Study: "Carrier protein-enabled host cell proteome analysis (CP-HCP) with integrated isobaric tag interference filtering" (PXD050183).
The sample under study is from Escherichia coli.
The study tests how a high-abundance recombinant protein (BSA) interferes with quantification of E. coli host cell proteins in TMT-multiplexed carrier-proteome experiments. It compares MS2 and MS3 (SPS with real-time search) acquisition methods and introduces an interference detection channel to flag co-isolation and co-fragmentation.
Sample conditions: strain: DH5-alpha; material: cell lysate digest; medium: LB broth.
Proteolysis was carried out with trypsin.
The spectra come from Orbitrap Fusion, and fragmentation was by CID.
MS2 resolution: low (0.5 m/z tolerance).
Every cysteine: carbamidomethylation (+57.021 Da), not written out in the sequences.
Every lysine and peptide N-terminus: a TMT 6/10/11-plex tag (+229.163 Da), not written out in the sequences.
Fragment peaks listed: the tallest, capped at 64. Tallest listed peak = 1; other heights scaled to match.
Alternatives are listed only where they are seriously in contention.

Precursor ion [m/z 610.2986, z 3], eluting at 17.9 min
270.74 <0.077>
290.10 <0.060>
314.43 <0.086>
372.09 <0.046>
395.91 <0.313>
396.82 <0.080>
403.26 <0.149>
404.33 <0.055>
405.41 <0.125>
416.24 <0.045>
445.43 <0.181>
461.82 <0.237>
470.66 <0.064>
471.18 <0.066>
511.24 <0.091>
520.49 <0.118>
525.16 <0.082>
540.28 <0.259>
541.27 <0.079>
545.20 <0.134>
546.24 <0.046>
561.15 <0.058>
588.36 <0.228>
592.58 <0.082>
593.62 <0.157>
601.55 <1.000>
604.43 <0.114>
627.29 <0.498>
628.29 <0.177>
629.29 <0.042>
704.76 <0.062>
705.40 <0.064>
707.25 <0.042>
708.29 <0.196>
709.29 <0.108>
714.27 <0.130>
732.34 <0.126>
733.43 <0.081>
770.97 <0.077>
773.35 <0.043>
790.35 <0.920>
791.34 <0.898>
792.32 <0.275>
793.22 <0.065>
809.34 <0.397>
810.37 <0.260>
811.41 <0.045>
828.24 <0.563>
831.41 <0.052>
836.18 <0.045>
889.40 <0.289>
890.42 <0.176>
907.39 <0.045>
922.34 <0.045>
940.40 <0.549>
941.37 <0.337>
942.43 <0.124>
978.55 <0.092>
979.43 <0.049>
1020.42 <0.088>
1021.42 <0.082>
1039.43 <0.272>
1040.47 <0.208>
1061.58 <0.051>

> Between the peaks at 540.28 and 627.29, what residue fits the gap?
A residue mass of 87.03, that of serine (S), matches the observed gap of 87.01.

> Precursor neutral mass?
1827.874 Da, the result of (m/z minus 1.00728) times 3.

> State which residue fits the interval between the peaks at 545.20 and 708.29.
Observed 163.09, residue mass 163.06, matched to tyrosine (Y).

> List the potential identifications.
ADEYTMVYSHIDR [0.99]

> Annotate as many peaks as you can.
y4(2+) (270.74) | y2 (290.10) | y6(2+) (395.91) | y3 (403.26) | y3 isotope (404.33) | b2 (416.24) | y7(2+) (445.43) | b6-H2O(2+) (461.82) | b6(2+) (470.66) | y8(2+) or b7-H2O(2+) (511.24) | b7(2+) (520.49) | y4 (540.28) | y4 isotope (541.27) | b3 (545.20) | b3 isotope (546.24) | y9(2+) (561.15) | b8(2+) (601.55) | parent-H2O(3+) (604.43) | y5 (627.29) | y5 isotope (628.29) | b10-H2O(2+) (704.76) | y11(2+) (707.25) | b4 (708.29) | b4 isotope (709.29) | b10(2+) (714.27) | y6-NH3 (773.35) | y6 (790.35) | b5 (809.34) | b5 isotope (810.37) | b12(2+) (828.24) | y7 (889.40) | y7 isotope (890.42) | b6-H2O (922.34) | b6 (940.40) | b6 isotope (941.37) | y8 (1020.42) | b7 (1039.43) | b7 isotope (1040.47)

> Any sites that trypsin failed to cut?
None.

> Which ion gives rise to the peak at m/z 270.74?
The identity of the m/z 270.74 peak is y4(2+): the last 4 residues (HIDR), charge 2+.

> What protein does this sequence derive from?
4-deoxy-L-threo-5-hexosulose-uronate ketol-isomerase (kduI, Q8X6I8), residues 32 to 44.